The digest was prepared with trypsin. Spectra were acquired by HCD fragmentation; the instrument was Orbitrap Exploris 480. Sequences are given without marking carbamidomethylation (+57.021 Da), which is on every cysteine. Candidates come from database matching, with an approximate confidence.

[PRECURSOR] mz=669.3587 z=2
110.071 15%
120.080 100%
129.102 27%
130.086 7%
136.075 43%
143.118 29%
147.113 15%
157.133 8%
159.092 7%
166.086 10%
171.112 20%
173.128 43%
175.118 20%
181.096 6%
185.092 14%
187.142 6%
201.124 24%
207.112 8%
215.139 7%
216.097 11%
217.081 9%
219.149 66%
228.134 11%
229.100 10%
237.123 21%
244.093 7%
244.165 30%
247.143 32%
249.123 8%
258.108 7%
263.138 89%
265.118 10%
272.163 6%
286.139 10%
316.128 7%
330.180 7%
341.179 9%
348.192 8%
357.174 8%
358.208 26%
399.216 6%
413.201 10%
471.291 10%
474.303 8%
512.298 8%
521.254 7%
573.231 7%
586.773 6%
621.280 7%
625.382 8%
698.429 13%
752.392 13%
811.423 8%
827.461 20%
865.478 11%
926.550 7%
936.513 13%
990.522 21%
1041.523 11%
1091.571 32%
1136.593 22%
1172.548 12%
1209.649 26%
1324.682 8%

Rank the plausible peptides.
VFTYENLINPK
Chance of being right: 99%
Alternatives: none

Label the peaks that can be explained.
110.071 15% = n/a
120.080 100% = immonium F
129.102 27% = y1-H2O
130.086 7% = y1-NH3
136.075 43% = immonium Y
143.118 29% = n/a
147.113 15% = y1
157.133 8% = n/a
159.092 7% = n/a
166.086 10% = n/a
171.112 20% = n/a
173.128 43% = n/a
175.118 20% = n/a
181.096 6% = n/a
185.092 14% = n/a
187.142 6% = n/a
201.124 24% = n/a
207.112 8% = n/a
215.139 7% = n/a
216.097 11% = EN-CO internal
217.081 9% = n/a
219.149 66% = a2
228.134 11% = NL internal
229.100 10% = n/a
237.123 21% = TY-CO internal
244.093 7% = EN internal
244.165 30% = y2
247.143 32% = b2
249.123 8% = FT internal
258.108 7% = n/a
263.138 89% = n/a
265.118 10% = TY internal
272.163 6% = n/a
286.139 10% = n/a
316.128 7% = n/a
330.180 7% = b3-H2O
341.179 9% = y3-NH3
348.192 8% = b3
357.174 8% = ENL internal
358.208 26% = y3
399.216 6% = n/a
413.201 10% = n/a
471.291 10% = y4
474.303 8% = n/a
512.298 8% = n/a
521.254 7% = n/a
573.231 7% = n/a
586.773 6% = n/a
621.280 7% = n/a
625.382 8% = n/a
698.429 13% = n/a
752.392 13% = n/a
811.423 8% = n/a
827.461 20% = y7
865.478 11% = n/a
926.550 7% = n/a
936.513 13% = n/a
990.522 21% = y8
1041.523 11% = n/a
1091.571 32% = y9
1136.593 22% = n/a
1172.548 12% = n/a
1209.649 26% = n/a
1324.682 8% = n/a

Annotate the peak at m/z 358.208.
The annotation at m/z 358.208 is y3, which stands for the last 3 residues (NPK), charge 1+.

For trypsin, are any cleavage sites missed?
None present.

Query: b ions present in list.
b2 and b3.